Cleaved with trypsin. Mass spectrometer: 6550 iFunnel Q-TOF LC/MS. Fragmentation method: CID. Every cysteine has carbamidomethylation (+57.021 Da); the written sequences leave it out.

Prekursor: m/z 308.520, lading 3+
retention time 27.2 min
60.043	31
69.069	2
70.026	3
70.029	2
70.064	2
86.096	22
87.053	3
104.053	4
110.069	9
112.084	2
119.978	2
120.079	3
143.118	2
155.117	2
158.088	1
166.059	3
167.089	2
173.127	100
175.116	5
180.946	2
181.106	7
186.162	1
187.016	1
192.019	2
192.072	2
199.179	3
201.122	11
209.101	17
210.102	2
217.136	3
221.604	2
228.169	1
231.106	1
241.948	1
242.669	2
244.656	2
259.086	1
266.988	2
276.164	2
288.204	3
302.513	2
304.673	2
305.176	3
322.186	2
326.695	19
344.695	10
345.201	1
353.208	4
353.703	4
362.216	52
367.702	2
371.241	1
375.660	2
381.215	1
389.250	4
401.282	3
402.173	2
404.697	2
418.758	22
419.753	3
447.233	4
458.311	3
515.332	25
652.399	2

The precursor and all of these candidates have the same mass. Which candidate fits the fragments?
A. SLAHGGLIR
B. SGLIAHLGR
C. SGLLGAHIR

Answer: A

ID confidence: 99%
What each peak is:
- a1, 60.043
- L/I immonium, 86.096
- H immonium, 110.069
- a2, 173.127
- y1, 175.116
- internal AH-CO, 181.106
- b2, 201.122
- internal AH, 209.101
- y2, 288.204
- precursor-H2O^3, 302.513
- internal LAH, 322.186
- y6^2, 326.695
- y7-NH3^2, 353.703
- y7^2, 362.216
- y3, 401.282
- y8^2, 418.758
- y4, 458.311
- y5, 515.332
- y6, 652.399